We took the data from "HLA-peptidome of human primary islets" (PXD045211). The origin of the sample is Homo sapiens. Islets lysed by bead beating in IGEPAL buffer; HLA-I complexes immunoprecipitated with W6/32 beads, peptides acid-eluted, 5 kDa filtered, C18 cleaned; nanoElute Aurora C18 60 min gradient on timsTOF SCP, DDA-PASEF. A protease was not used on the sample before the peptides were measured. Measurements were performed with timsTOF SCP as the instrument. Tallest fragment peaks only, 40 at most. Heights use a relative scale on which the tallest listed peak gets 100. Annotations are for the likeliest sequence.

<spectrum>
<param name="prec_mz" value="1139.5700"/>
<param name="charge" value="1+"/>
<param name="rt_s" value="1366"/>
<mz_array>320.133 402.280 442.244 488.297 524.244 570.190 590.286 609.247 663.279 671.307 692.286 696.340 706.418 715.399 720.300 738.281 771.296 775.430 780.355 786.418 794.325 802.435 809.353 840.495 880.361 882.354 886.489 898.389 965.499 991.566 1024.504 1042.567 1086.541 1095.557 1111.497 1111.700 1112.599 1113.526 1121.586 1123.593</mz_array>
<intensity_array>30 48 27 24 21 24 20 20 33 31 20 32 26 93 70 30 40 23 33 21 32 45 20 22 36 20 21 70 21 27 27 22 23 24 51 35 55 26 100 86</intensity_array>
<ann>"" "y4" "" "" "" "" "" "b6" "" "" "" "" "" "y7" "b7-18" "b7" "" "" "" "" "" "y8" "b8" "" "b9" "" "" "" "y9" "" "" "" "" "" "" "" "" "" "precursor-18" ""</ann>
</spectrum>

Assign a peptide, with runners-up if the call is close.
SSYSPSEAALK
How sure: confident

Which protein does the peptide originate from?
Mucin-20 (MUC20, Q8N307), residues 572 to 582.

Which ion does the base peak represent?
The ion precursor-18 gives the peak at m/z 1121.586; it corresponds to the whole peptide after loss of water.

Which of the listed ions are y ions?
y4, y7, y8 and y9.

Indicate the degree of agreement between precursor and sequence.
The computed m/z is 1139.5579; the error is therefore +10.6 ppm.